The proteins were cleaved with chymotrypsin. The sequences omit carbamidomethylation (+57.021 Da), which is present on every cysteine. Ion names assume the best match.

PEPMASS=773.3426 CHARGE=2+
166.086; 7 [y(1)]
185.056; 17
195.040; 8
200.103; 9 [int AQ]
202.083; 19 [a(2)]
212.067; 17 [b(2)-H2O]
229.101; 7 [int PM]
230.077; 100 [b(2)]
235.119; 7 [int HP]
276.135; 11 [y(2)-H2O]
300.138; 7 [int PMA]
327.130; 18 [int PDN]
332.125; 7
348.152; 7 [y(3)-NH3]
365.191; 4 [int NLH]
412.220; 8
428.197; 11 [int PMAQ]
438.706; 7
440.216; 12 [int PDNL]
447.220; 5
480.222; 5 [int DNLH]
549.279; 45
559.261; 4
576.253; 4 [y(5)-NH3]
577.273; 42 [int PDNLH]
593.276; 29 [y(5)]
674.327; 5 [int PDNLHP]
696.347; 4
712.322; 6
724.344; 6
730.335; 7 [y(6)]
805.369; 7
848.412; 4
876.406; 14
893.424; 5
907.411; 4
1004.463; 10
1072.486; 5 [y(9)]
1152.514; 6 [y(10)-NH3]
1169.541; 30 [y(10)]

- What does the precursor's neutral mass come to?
  Applying (m/z − 1.00728) × 2 yields 1544.671 Da.

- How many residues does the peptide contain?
  Length: 13 residues.

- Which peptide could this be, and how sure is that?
  DNFPDNLHPMAQF (0.99)

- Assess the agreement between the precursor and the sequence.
  Computed m/z 773.3432, giving -0.8 ppm error.